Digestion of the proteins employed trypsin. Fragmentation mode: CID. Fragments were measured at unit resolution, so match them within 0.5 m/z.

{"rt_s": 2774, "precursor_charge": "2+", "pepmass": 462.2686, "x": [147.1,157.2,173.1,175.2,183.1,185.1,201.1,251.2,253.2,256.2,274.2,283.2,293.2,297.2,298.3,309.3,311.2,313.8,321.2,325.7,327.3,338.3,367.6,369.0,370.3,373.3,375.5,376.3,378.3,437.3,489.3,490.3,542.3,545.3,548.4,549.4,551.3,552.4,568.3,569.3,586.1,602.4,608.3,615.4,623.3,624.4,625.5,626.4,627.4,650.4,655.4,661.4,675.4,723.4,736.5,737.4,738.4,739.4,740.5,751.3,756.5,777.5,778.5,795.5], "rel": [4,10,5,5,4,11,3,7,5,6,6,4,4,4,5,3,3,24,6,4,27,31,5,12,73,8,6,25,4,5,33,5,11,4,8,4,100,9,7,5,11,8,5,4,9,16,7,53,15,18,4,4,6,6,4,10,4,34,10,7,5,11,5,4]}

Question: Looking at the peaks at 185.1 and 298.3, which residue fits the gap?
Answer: Delta = 113.2; match: leucine or isoleucine (L/I) (residue mass 113.1).

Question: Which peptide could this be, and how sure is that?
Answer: ALLHINDK
Probability: 95%

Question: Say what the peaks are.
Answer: y1 147.1 | a2 157.2 | b2 185.1 | b3 298.3 | y5 2+ 313.8 | y6 2+ 370.3 | y3 376.3 | y4 489.3 | y4 isotope 490.3 | b5 548.4 | y5-H2O 608.3 | y5 626.4 | y5 isotope 627.4 | y6 739.4 | y6 isotope 740.5 | b7 777.5 | b7 isotope 778.5